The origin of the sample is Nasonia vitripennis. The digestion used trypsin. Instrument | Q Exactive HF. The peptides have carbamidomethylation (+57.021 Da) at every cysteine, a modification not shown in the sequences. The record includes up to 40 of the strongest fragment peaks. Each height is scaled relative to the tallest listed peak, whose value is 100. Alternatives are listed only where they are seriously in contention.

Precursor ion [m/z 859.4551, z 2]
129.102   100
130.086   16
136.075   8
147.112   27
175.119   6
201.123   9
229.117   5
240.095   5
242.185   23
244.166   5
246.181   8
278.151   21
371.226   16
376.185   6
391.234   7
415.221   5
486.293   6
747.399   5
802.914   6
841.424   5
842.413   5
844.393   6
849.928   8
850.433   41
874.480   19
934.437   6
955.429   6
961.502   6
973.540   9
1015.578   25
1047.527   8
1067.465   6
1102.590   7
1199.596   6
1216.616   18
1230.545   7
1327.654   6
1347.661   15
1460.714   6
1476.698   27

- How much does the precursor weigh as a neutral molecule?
  1716.896 Da, from (m/z − 1.00728) × 2.

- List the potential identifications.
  {"LKEMNEVQNQLLMK": "99%"}

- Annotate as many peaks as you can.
  y1-H2O = 129.102 | y1-NH3 = 130.086 | y1 = 147.112 | internal-EV-CO = 201.123 | internal-EV = 229.117 | b2 = 242.185 | y2 = 278.151 | b3 = 371.226 | y3 = 391.234 | y13++ = 802.914 | prec-H2O++ = 850.433 | y7 = 874.480 | y8 = 973.540 | y9 = 1102.590 | y10-NH3 = 1199.596 | y10 = 1216.616 | b11 = 1327.654 | y11 = 1347.661 | y12 = 1476.698